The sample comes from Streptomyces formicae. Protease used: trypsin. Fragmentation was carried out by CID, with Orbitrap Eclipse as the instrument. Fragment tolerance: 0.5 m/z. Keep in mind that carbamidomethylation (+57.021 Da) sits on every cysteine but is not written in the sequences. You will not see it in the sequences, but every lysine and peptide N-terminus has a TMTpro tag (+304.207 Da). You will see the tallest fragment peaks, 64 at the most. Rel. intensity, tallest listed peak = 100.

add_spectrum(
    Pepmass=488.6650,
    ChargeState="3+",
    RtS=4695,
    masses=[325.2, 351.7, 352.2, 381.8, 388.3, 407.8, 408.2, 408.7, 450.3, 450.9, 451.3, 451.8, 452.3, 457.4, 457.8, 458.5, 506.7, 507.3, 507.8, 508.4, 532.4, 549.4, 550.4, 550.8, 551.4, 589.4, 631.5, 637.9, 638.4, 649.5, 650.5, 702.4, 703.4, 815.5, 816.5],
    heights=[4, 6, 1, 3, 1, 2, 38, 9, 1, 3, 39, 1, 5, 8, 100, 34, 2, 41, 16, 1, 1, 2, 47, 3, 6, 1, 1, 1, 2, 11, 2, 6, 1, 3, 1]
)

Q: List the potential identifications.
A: AAAAILVVK (high, 99%)

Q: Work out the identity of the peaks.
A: y3²⁺ = 325.2, b5²⁺ = 351.7, y4²⁺ = 381.8, b6²⁺ = 408.2, y1 = 451.3, b7²⁺ = 457.8, b8²⁺ = 507.3, y2 = 550.4, y3 = 649.5, y3 13C = 650.5, b5 = 702.4, b5 13C = 703.4, b6 = 815.5, b6 13C = 816.5

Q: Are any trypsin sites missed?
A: None.

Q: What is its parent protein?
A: L-fuco-beta-pyranose dehydrogenase (KY5_0904c, A0A291Q2T6), residues 187 to 195.

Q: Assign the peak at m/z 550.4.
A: m/z 550.4 corresponds to y2, i.e. the last 2 residues (VK), charge 1+.

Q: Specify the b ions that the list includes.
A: b5, b6, b7 and b8.